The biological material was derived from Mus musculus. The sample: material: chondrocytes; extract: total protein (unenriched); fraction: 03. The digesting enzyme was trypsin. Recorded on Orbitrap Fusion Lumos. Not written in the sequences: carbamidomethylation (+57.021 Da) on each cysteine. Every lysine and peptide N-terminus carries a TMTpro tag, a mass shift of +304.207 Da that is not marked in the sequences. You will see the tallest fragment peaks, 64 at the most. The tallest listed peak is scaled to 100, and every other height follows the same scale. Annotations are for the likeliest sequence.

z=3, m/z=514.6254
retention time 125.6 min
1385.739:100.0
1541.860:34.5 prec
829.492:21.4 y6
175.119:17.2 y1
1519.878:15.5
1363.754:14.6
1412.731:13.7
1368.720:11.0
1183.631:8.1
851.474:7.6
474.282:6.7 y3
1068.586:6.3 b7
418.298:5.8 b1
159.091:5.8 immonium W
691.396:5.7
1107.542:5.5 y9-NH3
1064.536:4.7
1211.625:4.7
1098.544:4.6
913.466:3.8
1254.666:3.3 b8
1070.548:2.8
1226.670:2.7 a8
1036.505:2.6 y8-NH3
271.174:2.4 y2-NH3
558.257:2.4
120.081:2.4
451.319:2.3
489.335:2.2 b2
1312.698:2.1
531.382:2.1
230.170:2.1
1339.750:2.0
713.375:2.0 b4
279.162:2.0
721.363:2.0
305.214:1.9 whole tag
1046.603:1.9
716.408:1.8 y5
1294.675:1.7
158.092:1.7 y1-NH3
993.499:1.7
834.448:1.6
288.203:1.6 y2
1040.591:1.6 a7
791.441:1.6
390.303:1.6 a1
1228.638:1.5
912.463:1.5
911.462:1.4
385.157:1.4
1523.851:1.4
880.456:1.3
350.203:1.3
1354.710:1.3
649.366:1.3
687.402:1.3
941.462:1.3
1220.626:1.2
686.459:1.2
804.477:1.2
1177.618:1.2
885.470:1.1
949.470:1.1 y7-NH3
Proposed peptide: LASDLLEWIR, carrying a sodium ion in place of a proton (+21.982 Da) at an undetermined site - 0.90
Neutral mass: 1540.854 Da